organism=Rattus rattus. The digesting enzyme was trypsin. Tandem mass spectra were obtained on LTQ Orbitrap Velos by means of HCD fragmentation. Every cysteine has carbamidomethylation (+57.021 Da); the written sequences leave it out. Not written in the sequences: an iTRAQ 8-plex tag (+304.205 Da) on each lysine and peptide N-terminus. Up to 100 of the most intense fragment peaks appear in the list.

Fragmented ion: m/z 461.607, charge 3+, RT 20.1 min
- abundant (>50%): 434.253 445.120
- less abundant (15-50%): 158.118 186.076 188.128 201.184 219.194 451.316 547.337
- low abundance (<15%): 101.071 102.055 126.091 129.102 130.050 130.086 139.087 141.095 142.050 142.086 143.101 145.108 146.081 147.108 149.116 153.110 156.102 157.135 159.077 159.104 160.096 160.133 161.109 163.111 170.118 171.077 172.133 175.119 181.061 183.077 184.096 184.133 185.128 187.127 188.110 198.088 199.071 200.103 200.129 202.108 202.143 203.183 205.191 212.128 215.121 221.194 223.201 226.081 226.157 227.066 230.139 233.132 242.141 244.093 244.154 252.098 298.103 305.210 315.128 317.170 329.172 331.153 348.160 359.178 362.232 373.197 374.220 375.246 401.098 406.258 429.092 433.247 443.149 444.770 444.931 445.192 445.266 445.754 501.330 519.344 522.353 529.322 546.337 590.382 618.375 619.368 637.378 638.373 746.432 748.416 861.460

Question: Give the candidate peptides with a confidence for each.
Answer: ELAQDAK
Est. probability: 99%

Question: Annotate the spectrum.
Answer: {"101.071": "imm(Q)", "102.055": "imm(E)", "305.210": "whole tag", "315.128": "AQD internal", "374.220": "y4-H2O++", "406.258": "a1", "434.253": "b1", "451.316": "y1", "519.344": "a2", "522.353": "y2", "529.322": "b2-H2O", "547.337": "b2", "590.382": "a3", "618.375": "b3", "619.368": "y3-H2O", "637.378": "y3", "638.373": "y3 isotope", "746.432": "b4", "748.416": "y4-NH3", "861.460": "b5"}

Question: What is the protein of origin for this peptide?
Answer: Inositol 1,4,5-trisphosphate-gated calcium channel ITPR1 (Itpr1, P29994, Rattus norvegicus), residues 714 to 720.